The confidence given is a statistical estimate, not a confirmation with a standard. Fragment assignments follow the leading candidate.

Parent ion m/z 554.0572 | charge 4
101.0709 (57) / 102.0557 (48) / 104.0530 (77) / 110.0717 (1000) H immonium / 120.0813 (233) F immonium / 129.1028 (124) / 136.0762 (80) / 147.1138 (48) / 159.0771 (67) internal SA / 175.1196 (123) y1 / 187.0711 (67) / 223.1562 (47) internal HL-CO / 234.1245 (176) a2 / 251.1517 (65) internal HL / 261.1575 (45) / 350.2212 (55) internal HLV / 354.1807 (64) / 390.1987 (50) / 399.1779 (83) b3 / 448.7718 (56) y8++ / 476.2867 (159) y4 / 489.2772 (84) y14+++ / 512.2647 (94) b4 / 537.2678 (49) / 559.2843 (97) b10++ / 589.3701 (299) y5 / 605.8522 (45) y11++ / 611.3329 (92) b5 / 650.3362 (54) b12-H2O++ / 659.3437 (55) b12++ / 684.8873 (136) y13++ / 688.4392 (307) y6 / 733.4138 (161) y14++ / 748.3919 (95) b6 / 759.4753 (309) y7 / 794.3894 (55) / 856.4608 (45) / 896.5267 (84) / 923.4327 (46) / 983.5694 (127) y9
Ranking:
1. NFHLVHPSANISHAVLSTIR | 99%
PTMs: none | Cleavages seen: 14 of 19 | Protein: Delta-1-pyrroline-5-carboxylate dehydrogenase, mitochondrial (PUT2, P07275) | Position in protein: 322-341 | Precursor neutral mass: 2212.200 Da | Residues whose order the peaks leave open: N1-H3, S8-A9, S17-I19

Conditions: Species of origin: Saccharomyces cerevisiae. Proteolysis: trypsin. The data were collected using HCD fragmentation.